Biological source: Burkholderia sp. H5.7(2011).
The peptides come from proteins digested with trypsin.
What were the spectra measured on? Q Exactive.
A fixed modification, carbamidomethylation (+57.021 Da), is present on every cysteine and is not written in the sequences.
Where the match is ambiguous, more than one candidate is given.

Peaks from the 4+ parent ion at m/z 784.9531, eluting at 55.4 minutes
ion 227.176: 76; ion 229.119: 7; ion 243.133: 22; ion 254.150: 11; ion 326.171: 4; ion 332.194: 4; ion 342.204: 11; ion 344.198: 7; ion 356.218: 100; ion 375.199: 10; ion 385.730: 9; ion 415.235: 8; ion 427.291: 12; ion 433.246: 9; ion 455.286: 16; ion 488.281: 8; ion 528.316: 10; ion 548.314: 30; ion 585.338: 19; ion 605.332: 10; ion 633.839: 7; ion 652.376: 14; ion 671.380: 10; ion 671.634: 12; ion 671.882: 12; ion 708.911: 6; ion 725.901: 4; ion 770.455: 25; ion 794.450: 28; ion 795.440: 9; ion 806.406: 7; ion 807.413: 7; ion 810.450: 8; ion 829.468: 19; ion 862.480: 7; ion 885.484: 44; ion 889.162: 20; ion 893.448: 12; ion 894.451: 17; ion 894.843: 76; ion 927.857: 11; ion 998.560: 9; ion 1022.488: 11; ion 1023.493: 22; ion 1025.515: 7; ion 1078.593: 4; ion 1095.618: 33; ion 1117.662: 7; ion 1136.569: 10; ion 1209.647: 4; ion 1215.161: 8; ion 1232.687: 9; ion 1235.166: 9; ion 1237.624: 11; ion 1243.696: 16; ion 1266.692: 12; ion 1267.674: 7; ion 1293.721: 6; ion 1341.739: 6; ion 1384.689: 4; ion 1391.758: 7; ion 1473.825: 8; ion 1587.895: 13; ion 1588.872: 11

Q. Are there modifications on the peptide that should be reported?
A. No, none to report.

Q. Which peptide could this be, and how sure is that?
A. ILEVPVGPELIGRVVDALGNPIDGKGPVNAK
Confidence: 0.99

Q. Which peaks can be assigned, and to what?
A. 332.194 = y3 | 528.316 = y5 | 585.338 = y6 | 770.455 = y8 | 385.730 = y8 2+ | 885.484 = y9 | 998.560 = y10 | 1095.618 = y11 | 548.314 = y11 2+ | 1209.647 = y12 | 605.332 = y12 2+ | 1266.692 = y13 | 633.839 = y13 2+ | 725.901 = y15 2+ | 1215.161 = y24 2+ | 810.450 = y24 3+ | 1243.696 = y25 2+ | 829.468 = y25 3+ | 862.480 = y26 3+ | 1341.739 = y27 2+ | 894.843 = y27 3+ | 927.857 = y28 3+ | 227.176 = b2 | 356.218 = b3 | 455.286 = b4 | 1078.593 = y11-NH3 | 1235.166 = y25-NH3 2+ | 1117.662 = b22-H2O 2+ | 427.291 = a4 | 229.119 = internal EV | 243.133 = internal LE | 254.150 = internal PVG | 326.171 = internal EVP | 342.204 = internal LEV

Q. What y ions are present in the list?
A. y3, y5, y6, y8, y9, y10, y11, y12, y13, y15, y24, y25, y26, y27 and y28.

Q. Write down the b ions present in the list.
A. b2, b3 and b4.

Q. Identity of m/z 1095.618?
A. m/z 1095.618 is due to y11, that is, the last 11 residues (PIDGKGPVNAK), charge 1+.

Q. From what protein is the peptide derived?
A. ATP synthase subunit alpha (atpA, A0A0J5ZNZ7, Burkholderia cepacia), residues 94 to 124.